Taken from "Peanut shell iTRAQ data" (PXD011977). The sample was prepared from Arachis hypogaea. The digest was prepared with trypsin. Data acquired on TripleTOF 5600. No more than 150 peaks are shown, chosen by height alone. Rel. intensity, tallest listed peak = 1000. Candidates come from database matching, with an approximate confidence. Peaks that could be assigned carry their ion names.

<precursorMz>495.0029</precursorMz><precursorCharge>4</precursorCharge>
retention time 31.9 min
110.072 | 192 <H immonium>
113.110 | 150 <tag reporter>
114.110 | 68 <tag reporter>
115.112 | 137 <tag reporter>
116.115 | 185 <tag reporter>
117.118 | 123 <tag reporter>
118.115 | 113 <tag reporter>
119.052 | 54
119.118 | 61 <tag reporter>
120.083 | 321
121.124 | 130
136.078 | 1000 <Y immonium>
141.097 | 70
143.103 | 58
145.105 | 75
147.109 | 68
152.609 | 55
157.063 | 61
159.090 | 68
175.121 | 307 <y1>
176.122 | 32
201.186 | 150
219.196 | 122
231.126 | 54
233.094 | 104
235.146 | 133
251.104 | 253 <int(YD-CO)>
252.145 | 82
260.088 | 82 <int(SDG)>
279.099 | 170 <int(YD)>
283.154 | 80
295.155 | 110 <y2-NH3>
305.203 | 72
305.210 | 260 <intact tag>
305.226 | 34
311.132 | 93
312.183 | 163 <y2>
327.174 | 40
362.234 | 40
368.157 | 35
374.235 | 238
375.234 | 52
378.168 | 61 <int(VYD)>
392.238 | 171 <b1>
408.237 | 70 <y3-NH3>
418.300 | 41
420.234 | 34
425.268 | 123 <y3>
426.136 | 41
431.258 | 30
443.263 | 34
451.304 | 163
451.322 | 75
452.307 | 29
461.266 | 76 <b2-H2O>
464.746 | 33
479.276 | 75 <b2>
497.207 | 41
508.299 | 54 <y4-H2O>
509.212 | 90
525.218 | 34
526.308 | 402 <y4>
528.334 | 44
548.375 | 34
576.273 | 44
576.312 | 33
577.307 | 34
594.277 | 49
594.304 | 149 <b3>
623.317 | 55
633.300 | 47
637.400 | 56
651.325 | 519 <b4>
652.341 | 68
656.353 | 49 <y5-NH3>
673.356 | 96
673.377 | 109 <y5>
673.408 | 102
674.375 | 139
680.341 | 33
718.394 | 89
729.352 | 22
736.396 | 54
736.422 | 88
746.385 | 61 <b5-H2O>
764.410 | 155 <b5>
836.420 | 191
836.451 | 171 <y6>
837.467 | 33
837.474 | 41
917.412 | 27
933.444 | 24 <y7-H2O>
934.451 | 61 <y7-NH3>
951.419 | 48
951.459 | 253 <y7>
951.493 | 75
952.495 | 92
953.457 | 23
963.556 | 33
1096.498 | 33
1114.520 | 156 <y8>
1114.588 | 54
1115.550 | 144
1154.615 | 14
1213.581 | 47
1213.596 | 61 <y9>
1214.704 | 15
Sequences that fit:
1. (itraq8)-SSDGLVYDYFTIHR (high, 99%)
Modified residues: an iTRAQ 8-plex tag on the N-terminus | Precursor error: -6.1 ppm | Cleavages seen: 13 of 13 | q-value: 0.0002 | From protein: Purple acid phosphatase (Ahy_A08g041228, A0A445C231) | Residues: 597-610